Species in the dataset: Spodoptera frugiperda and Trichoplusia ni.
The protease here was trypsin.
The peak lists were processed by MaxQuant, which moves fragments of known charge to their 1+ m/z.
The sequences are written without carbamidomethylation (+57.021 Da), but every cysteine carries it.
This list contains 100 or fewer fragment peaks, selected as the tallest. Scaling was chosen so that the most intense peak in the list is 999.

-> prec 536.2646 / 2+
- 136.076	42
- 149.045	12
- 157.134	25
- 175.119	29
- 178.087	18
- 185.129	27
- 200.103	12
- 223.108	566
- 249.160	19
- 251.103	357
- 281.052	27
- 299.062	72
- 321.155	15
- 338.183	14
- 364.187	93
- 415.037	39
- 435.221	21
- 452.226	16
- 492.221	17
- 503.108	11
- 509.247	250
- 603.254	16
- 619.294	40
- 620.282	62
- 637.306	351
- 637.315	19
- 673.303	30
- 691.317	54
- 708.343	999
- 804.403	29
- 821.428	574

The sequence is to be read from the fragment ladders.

The 2+ precursor at m/z 536.2646 corresponds to a neutral mass of 1070.515 Da.

The y ladder begins at 19.018 (water plus a proton) and is read from the C-terminus:
y1 175.119: +156.101 = R
y2 338.183: +163.064 = Y
y3 452.226: +114.043 = N
y4 509.247: +57.021 = G
y5 637.306: +128.059 = Q
y6 708.343: +71.037 = A
y7 821.428: +113.085 = L/I
Remaining mass between the last y ion and MH+: 250.09 = a gap that could be S + Y

Starting from a proton (1.007), the b series reads from the N-terminus:
b2 251.103: +250.096 = a gap that could be S + Y
b3 364.187: +113.084 = L/I
b4 435.221: +71.034 = A

That gives [gap 250.096]LAQGNYR; these steps do not settle the rest. L is written for L/I.

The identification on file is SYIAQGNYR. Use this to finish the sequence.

SY weighs 250.095, for the gap of 250.096.
Its calculated mass is 1070.515 Da, and the precursor gives 1070.515.

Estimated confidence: firm, 99%
Annotation:
y6: 708.343
y7: 821.428
a2: 223.108
b2: 251.103
y5: 637.306
y4: 509.247
b3: 364.187
y5-17: 620.282
y6-17: 691.317
Imm-Y: 136.076
y1: 175.119
y7-17: 804.403
internal IA: 185.129
internal IA-28: 157.134
b4: 435.221
y4-17: 492.221
y3: 452.226
y2-17: 321.155
y2: 338.183
internal AQ: 200.103